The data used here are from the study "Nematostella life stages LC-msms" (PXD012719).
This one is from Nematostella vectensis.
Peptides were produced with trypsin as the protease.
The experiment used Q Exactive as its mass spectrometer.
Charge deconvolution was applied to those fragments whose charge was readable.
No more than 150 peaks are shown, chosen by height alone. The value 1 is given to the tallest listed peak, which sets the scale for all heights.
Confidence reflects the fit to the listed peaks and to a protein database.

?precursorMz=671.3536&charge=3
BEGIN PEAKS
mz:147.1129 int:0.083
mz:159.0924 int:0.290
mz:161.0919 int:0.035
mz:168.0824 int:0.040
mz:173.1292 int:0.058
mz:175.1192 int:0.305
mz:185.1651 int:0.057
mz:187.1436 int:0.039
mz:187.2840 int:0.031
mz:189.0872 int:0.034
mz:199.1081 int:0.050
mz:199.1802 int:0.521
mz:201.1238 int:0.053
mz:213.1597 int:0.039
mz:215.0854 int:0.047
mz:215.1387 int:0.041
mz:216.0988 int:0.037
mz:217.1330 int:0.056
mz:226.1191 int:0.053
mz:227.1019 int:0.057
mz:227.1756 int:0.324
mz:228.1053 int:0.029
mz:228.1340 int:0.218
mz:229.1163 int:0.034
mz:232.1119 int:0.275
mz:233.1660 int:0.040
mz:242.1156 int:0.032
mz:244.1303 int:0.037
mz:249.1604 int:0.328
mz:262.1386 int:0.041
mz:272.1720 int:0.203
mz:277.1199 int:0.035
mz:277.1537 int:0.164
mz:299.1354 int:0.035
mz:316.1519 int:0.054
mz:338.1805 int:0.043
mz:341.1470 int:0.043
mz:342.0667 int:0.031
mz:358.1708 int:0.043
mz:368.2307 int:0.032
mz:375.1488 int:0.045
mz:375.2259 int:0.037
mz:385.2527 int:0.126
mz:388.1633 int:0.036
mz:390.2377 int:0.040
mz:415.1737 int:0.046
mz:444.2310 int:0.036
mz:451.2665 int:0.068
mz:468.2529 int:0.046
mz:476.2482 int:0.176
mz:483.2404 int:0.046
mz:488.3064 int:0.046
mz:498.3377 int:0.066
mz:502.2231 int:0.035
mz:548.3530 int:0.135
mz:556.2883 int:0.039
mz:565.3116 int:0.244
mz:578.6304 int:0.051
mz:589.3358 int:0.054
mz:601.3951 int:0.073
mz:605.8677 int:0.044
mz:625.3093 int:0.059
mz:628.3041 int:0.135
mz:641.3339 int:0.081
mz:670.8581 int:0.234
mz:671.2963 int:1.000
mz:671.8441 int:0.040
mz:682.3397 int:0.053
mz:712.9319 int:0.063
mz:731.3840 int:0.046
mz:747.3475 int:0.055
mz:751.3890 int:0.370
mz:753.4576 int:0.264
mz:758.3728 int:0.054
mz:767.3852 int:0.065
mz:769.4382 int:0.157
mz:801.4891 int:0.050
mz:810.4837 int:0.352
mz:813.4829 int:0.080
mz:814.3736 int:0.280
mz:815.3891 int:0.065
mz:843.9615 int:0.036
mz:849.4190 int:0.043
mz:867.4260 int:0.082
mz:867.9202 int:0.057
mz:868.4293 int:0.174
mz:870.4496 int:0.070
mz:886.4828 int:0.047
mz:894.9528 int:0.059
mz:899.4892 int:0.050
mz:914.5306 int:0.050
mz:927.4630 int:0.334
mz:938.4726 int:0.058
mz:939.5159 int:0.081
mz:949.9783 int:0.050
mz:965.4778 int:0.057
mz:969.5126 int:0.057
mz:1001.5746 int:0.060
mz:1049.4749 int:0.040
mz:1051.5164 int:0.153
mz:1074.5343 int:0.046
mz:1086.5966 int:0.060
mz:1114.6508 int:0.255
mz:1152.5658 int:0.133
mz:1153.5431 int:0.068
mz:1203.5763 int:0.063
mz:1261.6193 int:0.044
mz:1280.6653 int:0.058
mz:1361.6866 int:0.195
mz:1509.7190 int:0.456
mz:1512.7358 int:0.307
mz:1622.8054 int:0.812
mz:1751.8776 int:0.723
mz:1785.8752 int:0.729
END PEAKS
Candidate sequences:
- LLYINDKTNWWNLYR (confidence 99%)
Elemental formula: C96H138N24O24 | Share of listed intensity explained: 32% | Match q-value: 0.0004 | Source protein: Peptidase S9 prolyl oligopeptidase catalytic domain-containing protein (NEMVEDRAFT_v1g163628, A7RWV1) | Protein positions: 250-264 | Order taken from the database: N5-D6, N9-W10
Marked peaks: 175.1192: y_1, 338.1805: y_2, 451.2665: y_3, 565.3116: y_4, 751.3890: y_5, 1051.5164: y_7, 1152.5658: y_8, 1280.6653: y_9, 1509.7190: y_11, 1622.8054: y_12, 1785.8752: y_13, 949.9783: y_14++, 227.1756: b_2, 390.2377: b_3, 199.1802: a_2, 358.1708: int(NDK), 159.0924: Imm-W